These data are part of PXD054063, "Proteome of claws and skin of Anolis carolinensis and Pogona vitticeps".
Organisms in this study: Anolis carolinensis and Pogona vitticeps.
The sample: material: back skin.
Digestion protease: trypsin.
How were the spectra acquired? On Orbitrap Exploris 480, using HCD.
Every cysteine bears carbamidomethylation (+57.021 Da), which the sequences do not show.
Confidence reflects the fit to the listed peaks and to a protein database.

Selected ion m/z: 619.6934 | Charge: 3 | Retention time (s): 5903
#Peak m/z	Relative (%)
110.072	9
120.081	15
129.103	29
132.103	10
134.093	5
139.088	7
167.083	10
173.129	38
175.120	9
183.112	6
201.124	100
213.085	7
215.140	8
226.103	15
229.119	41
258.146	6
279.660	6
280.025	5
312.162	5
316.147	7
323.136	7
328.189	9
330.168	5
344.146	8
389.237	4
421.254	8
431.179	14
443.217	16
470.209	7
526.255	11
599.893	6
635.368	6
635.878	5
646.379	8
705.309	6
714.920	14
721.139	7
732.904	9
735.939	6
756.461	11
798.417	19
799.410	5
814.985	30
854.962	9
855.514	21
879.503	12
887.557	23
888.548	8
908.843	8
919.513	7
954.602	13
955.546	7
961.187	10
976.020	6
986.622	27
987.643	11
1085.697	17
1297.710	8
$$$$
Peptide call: VETVDDLVVKLKESGLI
Est. probability: 0.99
Next best: none
Modified residues: none; Chemical formula: C83H145N19O28; Error: +4.2 ppm; Source protein: Electron transfer flavoprotein subunit beta (ETFB, A0ABM5ET46); Position in protein: 241-257; Neutral mass: 1856.058 Da; Residues whose order the peaks leave open: K10-L11, K12-E13, S14-L16
Ion assignments:
201.124 → a2
229.119 → b2
814.985 → y15^2+
986.622 → y9
887.557 → y8
1085.697 → y10
443.217 → VDDL internal
431.179 → TVDD internal
714.920 → y13^2+
879.503 → y16^2+
526.255 → b5-H2O
132.103 → y1
328.189 → DLV internal
854.962 → b16-NH3^2+
646.379 → y6
344.146 → DDL internal
599.893 → y11^2+
258.146 → KE internal
312.162 → b3-H2O
330.168 → b3
389.237 → y4